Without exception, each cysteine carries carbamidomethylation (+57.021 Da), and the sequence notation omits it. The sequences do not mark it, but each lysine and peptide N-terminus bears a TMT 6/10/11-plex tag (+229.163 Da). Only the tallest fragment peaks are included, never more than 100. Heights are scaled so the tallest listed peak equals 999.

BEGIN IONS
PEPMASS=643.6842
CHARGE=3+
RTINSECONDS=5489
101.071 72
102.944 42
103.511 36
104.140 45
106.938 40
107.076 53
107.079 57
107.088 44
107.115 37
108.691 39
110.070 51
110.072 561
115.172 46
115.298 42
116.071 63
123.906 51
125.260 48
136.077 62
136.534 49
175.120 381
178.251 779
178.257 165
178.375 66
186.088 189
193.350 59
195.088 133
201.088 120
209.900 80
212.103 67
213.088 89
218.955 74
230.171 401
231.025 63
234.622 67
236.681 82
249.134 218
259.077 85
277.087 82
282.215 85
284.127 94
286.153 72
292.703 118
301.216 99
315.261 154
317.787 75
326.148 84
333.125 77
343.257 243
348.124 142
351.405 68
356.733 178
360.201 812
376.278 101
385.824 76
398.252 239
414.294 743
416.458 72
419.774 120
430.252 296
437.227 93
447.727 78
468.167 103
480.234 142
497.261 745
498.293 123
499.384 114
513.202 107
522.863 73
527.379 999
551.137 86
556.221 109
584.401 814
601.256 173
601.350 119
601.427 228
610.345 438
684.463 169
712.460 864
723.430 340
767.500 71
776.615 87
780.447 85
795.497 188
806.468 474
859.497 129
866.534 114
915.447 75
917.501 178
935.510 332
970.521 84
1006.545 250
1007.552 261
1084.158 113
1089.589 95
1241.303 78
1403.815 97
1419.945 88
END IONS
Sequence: IALGQM[Oxidation]AEM[Oxidation]LLHGQR
Chance of being right: 99%
Other contenders: nothing close
Theoretical neutral mass: 1928.0175 Da
Precursor mass error: +6.9 ppm
Backbone bonds with an ion: 11 of 14
From protein: TIGR01777 family protein (Dhaf_1261, B8G1A3)
Protein positions: 261-275
Protein's organism: Desulfitobacterium hafniense
Precursor neutral mass: 1928.031 Da
Order taken from the database: A7-M9, G13-Q14
Fragment assignments:
* 101.071 = immonium Q
* 110.072 = immonium H
* 175.120 = y1
* 186.088 = int GQ
* 195.088 = int HG
* 201.088 = int AE
* 230.171 = intact tag
* 249.134 = y4^2
* 259.077 = int EM[Oxidation]-H2O
* 277.087 = int EM[Oxidation]
* 286.153 = y2-NH3
* 315.261 = a1
* 333.125 = int GQM[Oxidation]
* 343.257 = b1
* 348.124 = int M[Oxidation]AE
* 360.201 = y3
* 414.294 = b2
* 480.234 = y4-NH3
* 497.261 = y4
* 499.384 = a3
* 527.379 = b3
* 584.401 = b4
* 610.345 = y5
* 684.463 = a5
* 712.460 = b5
* 723.430 = y6
* 795.497 = b6-CH4SO
* 806.468 = y7-CH4SO
* 859.497 = b6
* 866.534 = b7-CH4SO
* 935.510 = y8-CH4SO
* 1006.545 = y9-CH4SO
* 1007.552 = y9-CH4SO+i

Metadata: Source organism: Desulfitobacterium hafniense DCB-2. Conditions of this sample: strain: DCB-2; material: cells; extract: OFF-Gel peptide fraction; fraction: 09. The enzyme used for digestion was trypsin. The measurements used Orbitrap Fusion Lumos as the mass spectrometer and HCD for fragmentation.